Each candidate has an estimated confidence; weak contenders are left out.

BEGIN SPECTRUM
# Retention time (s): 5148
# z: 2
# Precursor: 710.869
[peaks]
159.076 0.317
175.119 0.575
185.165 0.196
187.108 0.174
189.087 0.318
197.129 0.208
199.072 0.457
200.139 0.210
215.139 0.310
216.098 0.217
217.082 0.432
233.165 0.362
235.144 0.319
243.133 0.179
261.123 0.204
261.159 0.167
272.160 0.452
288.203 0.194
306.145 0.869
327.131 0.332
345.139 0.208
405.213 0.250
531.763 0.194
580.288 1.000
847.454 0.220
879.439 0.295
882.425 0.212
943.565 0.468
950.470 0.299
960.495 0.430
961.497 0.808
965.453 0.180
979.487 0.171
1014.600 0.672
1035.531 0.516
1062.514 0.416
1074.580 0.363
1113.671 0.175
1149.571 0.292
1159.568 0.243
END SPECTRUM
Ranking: not identified
Observed mass: 1419.723 Da

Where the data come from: For digestion, trypsin was used. Tandem mass spectra were obtained on Q Exactive.